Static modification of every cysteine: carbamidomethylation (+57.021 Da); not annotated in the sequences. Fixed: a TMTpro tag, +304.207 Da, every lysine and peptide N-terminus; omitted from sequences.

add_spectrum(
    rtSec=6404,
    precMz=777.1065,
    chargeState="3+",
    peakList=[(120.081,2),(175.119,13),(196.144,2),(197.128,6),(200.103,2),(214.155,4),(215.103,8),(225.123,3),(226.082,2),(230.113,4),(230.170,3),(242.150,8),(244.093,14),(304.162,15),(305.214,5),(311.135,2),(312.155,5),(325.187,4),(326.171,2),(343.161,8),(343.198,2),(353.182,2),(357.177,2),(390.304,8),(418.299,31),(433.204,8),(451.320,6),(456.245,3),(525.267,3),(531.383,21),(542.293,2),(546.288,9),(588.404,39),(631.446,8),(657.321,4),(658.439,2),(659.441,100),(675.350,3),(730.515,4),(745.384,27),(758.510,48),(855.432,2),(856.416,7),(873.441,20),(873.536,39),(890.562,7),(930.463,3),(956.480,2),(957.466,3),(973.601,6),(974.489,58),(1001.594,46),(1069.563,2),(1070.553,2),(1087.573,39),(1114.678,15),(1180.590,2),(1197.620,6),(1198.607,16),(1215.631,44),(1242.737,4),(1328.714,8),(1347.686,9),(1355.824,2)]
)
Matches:
1) IIGAVDQIQLTQAQLEER (99%)
Modifications: only the fixed ones
Formula: C95[13C]7H174N26[15N]2O33
Monoisotopic mass: 2328.2974 Da
Intensity explained: 92%
Protein: Caveolae-associated protein 1 (Cavin1, O54724)
Location: 63-80
Protein's organism: Mus musculus
Peaks accounted for: 659.44 b4; 974.49 y8; 758.51 b5; 1001.59 b7; 1215.63 y10; 1087.57 y9; 873.54 b6; 588.40 b3; 418.30 b1; 745.38 y6; 531.38 b2; 873.44 y7; 1198.61 y10-NH3; 304.16 y2; 1114.68 b8; 244.09 int. DQ; 175.12 y1; 546.29 y4; 242.15 int. QI; 433.20 y3; 343.16 int. VDQ; 631.45 a4; 1328.71 y11; 390.30 a1; 215.10 int. VD; 856.42 y7-NH3; 1197.62 y10-H2O; 973.60 a7; 305.21 whole tag; 730.52 a5; 214.16 int. QI-CO; 325.19 int. QLT-H2O; 230.11 int. TQ; 657.32 y5-NH3; 1242.74 b9; 456.25 int. VDQI; 957.47 y8-NH3; 1069.56 y9-H2O; 1355.82 b10; 1070.55 y9-NH3; 200.10 int. QA; 343.20 int. QLT; 855.43 y7-H2O; 357.18 int. DQI; 956.48 y8-H2O

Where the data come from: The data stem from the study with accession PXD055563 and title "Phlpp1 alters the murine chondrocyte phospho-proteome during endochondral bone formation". The specimen is from Mus musculus. Recorded for this sample: material: chondrocytes; extract: phosphopeptide enriched (Fe-NTA); fraction: 05. Proteins were digested with trypsin. Which instrument? Orbitrap Fusion Lumos.